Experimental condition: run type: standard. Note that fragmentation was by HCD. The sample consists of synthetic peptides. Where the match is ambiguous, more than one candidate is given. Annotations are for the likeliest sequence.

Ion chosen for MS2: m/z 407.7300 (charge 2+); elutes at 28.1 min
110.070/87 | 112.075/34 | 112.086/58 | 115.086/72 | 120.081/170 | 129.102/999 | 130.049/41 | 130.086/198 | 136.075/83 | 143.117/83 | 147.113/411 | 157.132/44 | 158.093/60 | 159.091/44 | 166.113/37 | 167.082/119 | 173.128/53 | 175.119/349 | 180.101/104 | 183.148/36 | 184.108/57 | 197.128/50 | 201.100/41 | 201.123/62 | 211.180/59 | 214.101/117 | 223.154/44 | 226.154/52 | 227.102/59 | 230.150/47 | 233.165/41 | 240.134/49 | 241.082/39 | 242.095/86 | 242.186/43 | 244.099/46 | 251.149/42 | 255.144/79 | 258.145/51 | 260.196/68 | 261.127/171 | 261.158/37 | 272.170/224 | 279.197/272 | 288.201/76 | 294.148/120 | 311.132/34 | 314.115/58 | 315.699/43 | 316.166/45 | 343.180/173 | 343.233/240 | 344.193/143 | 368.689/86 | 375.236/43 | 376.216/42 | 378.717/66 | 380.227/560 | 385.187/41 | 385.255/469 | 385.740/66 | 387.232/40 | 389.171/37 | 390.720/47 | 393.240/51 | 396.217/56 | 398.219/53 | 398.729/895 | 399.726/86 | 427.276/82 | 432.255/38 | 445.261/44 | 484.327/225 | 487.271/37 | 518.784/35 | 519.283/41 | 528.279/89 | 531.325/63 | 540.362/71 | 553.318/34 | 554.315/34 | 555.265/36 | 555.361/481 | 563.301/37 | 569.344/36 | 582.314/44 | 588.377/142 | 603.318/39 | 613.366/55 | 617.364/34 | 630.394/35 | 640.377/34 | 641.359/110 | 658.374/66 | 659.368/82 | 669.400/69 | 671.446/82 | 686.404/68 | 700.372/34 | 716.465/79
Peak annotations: 112.086 [imm R-17], 158.093 [y1-17], 175.119 [y1], 242.095 [b2-18], 255.144 [y2-17], 272.170 [y2], 314.115 [b3-17], 385.255 [y3], 398.729 [p-18^2], 484.327 [y4], 555.361 [y5], 686.404 [y6]
Best match: QMAVLPR
Confidence in the match: 90%
Elemental formula: C35H63N11O9S
Mass error: -9.4 ppm
Measured neutral mass: 813.445 Da
Residues the ladder does not order: none